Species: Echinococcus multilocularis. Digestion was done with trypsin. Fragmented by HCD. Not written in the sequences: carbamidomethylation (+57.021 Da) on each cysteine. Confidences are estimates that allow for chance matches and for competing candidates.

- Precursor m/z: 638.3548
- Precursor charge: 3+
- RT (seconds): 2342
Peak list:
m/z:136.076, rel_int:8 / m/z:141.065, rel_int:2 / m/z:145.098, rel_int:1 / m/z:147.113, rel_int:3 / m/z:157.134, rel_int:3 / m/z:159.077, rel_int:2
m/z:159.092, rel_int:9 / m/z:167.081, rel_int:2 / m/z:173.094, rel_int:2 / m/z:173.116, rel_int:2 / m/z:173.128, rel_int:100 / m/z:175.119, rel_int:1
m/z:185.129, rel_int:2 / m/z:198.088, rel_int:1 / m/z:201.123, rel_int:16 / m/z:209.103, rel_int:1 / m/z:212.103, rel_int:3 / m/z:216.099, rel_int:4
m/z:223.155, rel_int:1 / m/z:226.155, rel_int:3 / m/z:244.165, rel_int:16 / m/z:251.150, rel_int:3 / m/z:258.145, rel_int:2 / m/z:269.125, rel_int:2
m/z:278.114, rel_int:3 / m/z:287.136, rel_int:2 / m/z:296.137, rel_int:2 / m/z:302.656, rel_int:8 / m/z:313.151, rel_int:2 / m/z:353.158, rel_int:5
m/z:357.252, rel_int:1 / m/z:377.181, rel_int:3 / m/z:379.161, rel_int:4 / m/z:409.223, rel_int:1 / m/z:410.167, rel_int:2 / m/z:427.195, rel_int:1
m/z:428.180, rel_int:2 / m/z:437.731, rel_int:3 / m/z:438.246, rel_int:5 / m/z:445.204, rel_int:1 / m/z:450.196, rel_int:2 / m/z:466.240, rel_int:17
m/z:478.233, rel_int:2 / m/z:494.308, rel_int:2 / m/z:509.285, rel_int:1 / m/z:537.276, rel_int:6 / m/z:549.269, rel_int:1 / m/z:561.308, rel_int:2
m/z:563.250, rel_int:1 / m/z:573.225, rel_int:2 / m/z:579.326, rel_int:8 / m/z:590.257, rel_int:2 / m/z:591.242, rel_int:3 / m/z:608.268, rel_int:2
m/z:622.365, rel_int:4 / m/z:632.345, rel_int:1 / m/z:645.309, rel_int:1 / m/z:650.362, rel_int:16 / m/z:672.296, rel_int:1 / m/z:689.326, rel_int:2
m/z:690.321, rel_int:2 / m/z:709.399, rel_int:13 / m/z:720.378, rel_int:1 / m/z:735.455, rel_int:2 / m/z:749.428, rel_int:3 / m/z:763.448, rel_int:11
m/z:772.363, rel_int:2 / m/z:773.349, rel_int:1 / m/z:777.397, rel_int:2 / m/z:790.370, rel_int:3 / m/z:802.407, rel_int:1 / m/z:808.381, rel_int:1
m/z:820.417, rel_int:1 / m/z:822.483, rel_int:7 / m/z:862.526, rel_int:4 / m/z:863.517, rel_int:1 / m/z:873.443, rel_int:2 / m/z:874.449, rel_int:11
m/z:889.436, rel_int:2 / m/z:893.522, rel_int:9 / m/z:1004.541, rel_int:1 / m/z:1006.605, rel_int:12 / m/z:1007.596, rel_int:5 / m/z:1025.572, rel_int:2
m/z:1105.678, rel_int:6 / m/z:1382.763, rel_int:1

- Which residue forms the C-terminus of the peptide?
  Lysine (K)

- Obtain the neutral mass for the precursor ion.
  Multiplying (m/z − 1.00728) by 3 gives a neutral mass of 1912.043 Da.

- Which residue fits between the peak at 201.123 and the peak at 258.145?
  A gap of 57.022 fits glycine (G), residue mass 57.021.

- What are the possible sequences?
  SIGTATNYVLAIGSAHIPK, very high, 99%

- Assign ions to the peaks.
  173.128: a2 | 244.165: y2 | 201.123: b2 | 709.399: y7 | 1006.605: y10 | 893.522: y9 | 136.076: immonium Y | 822.483: y8 | 1105.678: y11 | 353.158: int(GSAH) | 216.099: int(TN) | 379.161: int(TNY) | 147.113: y1 | 157.134: int(LA-CO) | 278.114: int(NY) | 377.181: int(NYV) | 251.150: int(HI) | 226.155: y2-H2O | 790.370: b8-H2O | 258.145: b3 | 159.077: int(GT) | 141.065: int(GT-H2O) | 185.129: int(LA) | 287.136: int(ATN) | 296.137: int(SAH) | 269.125: int(ATN-H2O) | 889.436: b9-H2O | 478.233: int(TNYV) | 494.308: y4 | 173.094: int(TA) | 450.196: int(ATNY) | 223.155: int(HI-CO) | 357.252: y3 | 209.103: int(AH) | 145.098: int(TA-CO) | 808.381: b8 | 1382.763: y13 | 632.345: precursor-H2O^3 | 198.088: int(TN-H2O)

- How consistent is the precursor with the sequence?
  Theoretical m/z 638.3545; mass error +0.4 ppm.

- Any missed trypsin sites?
  Missed cleavages: none.

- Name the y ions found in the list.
  y1, y2, y3, y4, y7, y8, y9, y10, y11 and y13.